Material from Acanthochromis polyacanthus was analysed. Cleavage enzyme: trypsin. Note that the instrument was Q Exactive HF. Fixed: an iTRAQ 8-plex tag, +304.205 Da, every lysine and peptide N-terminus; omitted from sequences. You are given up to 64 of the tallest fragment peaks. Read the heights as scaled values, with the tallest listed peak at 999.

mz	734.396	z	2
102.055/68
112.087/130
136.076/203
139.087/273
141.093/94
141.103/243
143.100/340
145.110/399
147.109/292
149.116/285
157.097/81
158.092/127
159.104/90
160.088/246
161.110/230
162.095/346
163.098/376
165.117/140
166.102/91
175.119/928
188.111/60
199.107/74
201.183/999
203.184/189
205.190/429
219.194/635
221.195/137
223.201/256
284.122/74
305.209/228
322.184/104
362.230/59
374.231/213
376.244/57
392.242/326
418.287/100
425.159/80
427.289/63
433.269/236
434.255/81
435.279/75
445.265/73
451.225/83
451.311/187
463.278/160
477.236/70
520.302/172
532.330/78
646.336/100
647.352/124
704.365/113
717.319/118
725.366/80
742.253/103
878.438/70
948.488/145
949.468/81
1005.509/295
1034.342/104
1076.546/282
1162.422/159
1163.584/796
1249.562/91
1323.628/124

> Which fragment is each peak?
175.119 [y1 +R], 477.236 [y4 +SSQ], 647.352 [y6 +GI], 704.365 [y7 +G], 948.488 [y9 +PF], 1005.509 [y10 +G], 1076.546 [y11 +A], 392.242 [b1 +S], 463.278 [b2 +A], 520.302 [b3 +G], 158.092 [y1-NH3], 445.265 [b2-H2O], 435.279 [a2], 112.087 [immonium R-NH3], 305.209 [cleaved tag]

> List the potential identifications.
#1 SAGPFGGISSQR: 0.99